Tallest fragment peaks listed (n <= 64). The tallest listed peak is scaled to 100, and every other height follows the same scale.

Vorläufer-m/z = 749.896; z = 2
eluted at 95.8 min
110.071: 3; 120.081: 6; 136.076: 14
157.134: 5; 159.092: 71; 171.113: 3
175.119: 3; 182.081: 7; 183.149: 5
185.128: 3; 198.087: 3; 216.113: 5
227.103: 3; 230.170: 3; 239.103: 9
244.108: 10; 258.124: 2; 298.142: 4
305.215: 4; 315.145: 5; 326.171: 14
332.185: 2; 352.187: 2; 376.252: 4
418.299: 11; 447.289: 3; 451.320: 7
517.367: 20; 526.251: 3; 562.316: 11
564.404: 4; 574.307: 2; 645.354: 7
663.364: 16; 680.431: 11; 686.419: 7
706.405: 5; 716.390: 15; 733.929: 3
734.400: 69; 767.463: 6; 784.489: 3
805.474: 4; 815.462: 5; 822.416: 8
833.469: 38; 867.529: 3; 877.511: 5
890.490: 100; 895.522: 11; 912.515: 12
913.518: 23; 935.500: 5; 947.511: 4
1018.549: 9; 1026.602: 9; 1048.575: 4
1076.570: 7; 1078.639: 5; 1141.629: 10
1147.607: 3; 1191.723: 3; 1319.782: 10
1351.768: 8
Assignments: 182.081 y1 +Y, 239.103 y2 +G, 352.187 y3 +L, 376.252 b1 +[+304.2071]-A, 447.289 b2 +A, 562.316 b3 +D, 663.364 b4 +T, 734.400 b5 +A, 833.469 b6 +V, 890.490 b7 +G, 1076.570 b8 +W, 1147.607 b9 +A, 645.354 b4-H2O, 716.390 b5-H2O, 815.462 b6-H2O, 706.405 a5, 805.474 a6, 1048.575 a8, 157.134 int(AL-CO), 171.113 int(AV), 185.128 int(AL), 216.113 int(GW-CO), 244.108 int(GW), 258.124 int(WA), 315.145 int(GWA), 136.076 immonium Y, 159.092 immonium W, 305.215 intact tag
Proposed sequence: [+304.2071]-AADTAVGWALGY, confident
PTMs: a TMTpro tag on the N-terminus
Theoretical neutral mass: 1497.7788 Da
Cleavages seen: 11 of 11
Observed mass: 1497.777 Da
Specificity: one end was not made by the enzyme

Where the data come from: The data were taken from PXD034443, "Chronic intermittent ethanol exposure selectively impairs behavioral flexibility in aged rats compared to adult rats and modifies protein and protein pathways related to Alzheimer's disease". Organism(s): Rattus norvegicus. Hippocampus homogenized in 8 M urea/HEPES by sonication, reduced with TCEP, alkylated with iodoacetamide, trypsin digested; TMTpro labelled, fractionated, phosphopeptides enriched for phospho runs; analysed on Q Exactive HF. The sample: material: hippocampus; time: aged (70 weeks old at start); tmt mix: ethanol gavage and water gavage rats; fraction: 3. Digestion was done with trypsin. The instrument in this experiment was Q Exactive HF.